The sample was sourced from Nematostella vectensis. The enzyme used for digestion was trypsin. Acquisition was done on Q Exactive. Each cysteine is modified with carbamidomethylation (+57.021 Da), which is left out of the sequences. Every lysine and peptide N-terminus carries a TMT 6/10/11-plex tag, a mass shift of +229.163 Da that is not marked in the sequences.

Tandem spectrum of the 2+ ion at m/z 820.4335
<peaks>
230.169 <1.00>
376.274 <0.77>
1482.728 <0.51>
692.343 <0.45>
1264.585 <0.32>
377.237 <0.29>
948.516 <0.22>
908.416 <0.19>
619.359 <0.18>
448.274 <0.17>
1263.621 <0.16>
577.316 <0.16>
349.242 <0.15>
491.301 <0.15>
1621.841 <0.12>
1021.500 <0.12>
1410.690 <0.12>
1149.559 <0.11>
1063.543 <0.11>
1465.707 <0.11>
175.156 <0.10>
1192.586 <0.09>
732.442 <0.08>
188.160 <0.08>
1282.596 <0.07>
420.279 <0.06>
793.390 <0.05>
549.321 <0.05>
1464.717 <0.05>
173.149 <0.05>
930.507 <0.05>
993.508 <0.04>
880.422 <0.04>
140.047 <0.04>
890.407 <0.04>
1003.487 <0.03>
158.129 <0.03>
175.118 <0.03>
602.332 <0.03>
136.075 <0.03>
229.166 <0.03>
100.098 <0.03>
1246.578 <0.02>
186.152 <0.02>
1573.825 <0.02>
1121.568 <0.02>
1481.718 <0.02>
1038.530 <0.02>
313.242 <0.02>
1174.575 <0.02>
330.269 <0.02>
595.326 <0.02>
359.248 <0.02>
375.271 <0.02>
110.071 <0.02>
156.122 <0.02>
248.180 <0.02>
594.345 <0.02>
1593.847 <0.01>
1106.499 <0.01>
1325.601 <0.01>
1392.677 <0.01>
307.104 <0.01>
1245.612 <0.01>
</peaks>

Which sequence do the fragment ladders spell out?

Precursor m/z 820.4335, charge 2+, neutral mass 1638.852 Da.

y-ion series, C-terminus onward, starting at 19.018 (water plus a proton):
y1 376.274: +357.256 = K(+229.16)
y2 491.301: +115.027 = D
y3 619.359: +128.058 = Q
y4 732.442: +113.083 = L/I
y6 948.516: +216.074 = a gap that may be D + T, or E + S (this step gives no order)
y7 1063.543: +115.027 = D
y8 1192.586: +129.043 = E
y9 1263.621: +71.035 = A
Whole peptide (MH+) minus the last y ion: 376.24 = F with the terminal +229.16

b fragments, read from the N-terminus, starting with one proton (1.007):
b1 377.237: +376.230 = F with the terminal +229.16
b2 448.274: +71.037 = A
b3 577.316: +129.042 = E
b4 692.343: +115.027 = D
b6 908.416: +216.073 = a gap that may be D + T, or E + S (this step gives no order)
b7 1021.500: +113.084 = L/I
b8 1149.559: +128.059 = Q
b9 1264.585: +115.026 = D
From: last b ion; to: whole peptide (MH+ - H2O); difference: 357.26 = K(+229.16)

These steps get as far as FAED[gap 216.073]LQDK, leaving the gaps open. Read L as L or I.

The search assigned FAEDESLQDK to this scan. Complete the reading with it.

Gap 216.073 -> ES (216.075)
Calculated mass 1638.851 Da; observed 1638.852 Da.

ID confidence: 99%
Assigned peaks: {"376.27": "y1", "491.30": "y2", "619.36": "y3", "732.44": "y4", "948.52": "y6", "1063.54": "y7", "1192.59": "y8", "1263.62": "y9", "377.24": "b1", "448.27": "b2", "577.32": "b3", "692.34": "b4", "908.42": "b6", "1021.50": "b7", "1149.56": "b8", "1264.59": "b9", "359.25": "y1-NH3", "602.33": "y3-NH3", "930.51": "y6-H2O", "1174.58": "y8-H2O", "1245.61": "y9-H2O", "890.41": "b6-H2O", "1003.49": "b7-H2O", "1246.58": "b9-H2O", "349.24": "a1", "420.28": "a2", "549.32": "a3", "880.42": "a6", "993.51": "a7", "1121.57": "a8", "230.17": "tag ion"}